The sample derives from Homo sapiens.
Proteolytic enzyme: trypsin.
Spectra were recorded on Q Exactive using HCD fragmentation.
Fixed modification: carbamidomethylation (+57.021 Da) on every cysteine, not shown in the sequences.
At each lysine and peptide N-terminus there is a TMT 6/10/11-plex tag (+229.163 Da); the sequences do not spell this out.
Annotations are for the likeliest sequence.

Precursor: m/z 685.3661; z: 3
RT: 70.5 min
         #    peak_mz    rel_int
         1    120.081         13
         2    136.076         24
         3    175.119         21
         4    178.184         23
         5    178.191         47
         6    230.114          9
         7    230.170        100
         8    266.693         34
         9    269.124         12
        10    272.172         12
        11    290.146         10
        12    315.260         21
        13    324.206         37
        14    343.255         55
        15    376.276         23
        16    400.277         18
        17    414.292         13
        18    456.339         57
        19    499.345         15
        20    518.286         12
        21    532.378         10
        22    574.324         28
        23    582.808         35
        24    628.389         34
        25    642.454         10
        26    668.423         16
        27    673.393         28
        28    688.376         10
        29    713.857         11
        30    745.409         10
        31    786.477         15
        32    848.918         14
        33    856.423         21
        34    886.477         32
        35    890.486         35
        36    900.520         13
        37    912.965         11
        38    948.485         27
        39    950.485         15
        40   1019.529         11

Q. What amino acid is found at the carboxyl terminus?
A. K, that is, lysine.

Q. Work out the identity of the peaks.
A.
ion	m/z
imm(F)	120.08
intact tag	230.17
y(2)^2	266.69
a(1)	315.26
y(3)^2	324.21
b(1)	343.26
y(1)	376.28
b(2)	400.28
b(3)	499.35
y(7)^2	518.29
y(2)	532.38
y(8)^2	582.81
b(4)	628.39
y(10)^2	713.86
y(4)-17	745.41
y(13)^2	856.42
b(6)	890.49
b(7)	1019.53

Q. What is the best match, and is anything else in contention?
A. LGVEFDETTADDRK
Assignment confidence: firm